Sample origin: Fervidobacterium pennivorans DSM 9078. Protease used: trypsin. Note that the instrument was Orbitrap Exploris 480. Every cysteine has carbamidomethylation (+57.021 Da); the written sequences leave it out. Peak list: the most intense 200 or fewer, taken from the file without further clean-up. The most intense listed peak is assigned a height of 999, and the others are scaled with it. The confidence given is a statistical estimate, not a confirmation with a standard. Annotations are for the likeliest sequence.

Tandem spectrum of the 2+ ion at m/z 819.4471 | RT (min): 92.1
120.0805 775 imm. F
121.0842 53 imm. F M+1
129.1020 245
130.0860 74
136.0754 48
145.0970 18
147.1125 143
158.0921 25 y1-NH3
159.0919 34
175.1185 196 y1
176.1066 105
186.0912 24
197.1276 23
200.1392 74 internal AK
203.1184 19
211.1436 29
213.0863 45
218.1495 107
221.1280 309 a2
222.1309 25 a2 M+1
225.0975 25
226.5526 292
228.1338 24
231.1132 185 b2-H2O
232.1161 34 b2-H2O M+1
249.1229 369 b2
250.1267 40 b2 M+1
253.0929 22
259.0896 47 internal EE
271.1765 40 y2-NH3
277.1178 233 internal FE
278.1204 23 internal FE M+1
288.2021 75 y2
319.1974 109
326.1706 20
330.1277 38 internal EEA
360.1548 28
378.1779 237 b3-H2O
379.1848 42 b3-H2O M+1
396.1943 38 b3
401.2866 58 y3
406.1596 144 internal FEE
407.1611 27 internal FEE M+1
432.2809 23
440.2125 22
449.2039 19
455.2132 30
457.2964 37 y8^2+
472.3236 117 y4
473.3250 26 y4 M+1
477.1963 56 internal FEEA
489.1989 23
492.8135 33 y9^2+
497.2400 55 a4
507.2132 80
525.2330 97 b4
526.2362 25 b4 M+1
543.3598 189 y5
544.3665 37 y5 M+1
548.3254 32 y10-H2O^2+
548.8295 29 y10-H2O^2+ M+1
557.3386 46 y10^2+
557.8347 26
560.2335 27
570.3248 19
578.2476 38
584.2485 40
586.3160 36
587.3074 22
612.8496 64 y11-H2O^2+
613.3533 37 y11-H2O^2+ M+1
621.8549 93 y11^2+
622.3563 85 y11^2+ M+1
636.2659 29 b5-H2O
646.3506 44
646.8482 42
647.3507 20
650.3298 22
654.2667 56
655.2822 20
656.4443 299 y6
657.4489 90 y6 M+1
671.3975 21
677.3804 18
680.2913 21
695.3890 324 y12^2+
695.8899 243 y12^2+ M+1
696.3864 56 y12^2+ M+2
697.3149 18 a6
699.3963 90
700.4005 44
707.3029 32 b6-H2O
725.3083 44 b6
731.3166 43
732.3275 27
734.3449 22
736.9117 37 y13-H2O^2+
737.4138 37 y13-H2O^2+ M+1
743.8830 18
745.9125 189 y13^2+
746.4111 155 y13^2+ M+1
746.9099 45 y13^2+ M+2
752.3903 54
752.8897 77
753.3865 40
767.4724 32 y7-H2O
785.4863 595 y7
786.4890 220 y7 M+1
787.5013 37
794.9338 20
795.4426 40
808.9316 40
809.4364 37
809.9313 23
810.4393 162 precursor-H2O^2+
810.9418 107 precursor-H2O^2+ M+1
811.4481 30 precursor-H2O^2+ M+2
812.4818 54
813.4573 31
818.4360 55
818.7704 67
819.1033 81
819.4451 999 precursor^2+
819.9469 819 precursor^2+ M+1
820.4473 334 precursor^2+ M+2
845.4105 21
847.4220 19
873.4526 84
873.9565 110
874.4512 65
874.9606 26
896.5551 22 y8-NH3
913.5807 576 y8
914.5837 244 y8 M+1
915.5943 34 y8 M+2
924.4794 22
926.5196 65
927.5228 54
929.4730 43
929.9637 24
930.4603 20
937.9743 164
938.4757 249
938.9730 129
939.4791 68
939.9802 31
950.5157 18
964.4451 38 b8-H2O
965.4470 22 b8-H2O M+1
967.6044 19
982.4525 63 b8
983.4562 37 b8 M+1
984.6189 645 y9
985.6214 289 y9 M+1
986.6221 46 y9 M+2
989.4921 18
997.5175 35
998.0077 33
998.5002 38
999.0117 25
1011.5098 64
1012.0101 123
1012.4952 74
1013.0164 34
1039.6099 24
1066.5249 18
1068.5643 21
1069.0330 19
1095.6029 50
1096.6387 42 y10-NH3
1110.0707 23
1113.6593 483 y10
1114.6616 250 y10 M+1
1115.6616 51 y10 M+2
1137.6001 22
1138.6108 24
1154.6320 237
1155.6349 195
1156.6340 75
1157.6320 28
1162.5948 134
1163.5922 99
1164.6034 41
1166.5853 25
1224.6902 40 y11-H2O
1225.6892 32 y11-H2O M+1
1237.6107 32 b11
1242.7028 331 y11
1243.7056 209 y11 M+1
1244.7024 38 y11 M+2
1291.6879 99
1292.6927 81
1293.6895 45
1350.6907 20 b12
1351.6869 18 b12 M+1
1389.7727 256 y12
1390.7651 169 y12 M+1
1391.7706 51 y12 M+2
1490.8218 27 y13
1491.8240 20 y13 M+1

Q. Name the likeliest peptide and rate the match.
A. FTFEEAKELAAILR
Certainty: very strong
Could also be: n/a

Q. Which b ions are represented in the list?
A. b2, b3, b4, b6, b8, b11 and b12.